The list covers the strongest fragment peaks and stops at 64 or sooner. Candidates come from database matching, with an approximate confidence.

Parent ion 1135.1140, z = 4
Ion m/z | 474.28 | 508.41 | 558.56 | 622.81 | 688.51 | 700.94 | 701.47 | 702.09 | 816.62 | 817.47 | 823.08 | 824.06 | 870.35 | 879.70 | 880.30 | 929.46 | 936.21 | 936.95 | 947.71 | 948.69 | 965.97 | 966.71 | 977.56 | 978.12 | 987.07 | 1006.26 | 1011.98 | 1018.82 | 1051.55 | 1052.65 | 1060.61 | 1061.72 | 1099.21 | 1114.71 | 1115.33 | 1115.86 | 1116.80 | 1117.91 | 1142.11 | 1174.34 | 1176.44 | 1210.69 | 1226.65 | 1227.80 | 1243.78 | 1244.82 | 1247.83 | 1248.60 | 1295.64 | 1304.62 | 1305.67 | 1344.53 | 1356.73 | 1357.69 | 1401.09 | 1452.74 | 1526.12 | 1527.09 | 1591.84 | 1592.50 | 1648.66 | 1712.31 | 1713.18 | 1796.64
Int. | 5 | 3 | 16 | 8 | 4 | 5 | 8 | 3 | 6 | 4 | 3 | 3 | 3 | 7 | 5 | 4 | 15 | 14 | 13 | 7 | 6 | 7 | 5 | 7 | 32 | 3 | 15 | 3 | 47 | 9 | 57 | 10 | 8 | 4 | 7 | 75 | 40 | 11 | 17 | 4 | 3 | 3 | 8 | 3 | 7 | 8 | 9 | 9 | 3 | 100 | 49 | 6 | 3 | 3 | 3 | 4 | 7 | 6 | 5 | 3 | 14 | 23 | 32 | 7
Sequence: (+304.21)-K(+304.21)LGDNTYPFLLTFPDYLPC(+57.02)SVMLQPAPQDVGK(+304.21) (strong, 90%)
Share of listed intensity explained: 48%
Measured neutral mass: 4536.427 Da
Assigned peaks: 1304.62 b17^2 | 1115.86 y8 | 1116.80 y8 isotope | 987.07 b12^2 | 1712.31 b24^2 | 558.56 y8^2 | 936.21 b11^2 | 947.71 y6 | 1247.83 b16^2 | 622.81 y9^2 | 1226.65 y9-17 | 1526.12 b21^2 | 948.69 y6 isotope | 1243.78 y9 | 965.97 y15^2 | 700.94 b7^2 | 474.28 y6^2 | 929.46 y6-18 | 823.08 b9^2 | 1227.80 y9-17 isotope | 508.41 y2 | 1356.73 y10

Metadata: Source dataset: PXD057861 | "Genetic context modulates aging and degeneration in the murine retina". The sample comes from Mus musculus. The sample: material: retina; mixed conditions: nine mouse strains at 4, 12 and 18 months, both sexes, plus pooled carrier channel. Proteins were digested with trypsin. Which instrument and fragmentation? Orbitrap Eclipse and CID. Fragment tolerance: 0.5 m/z.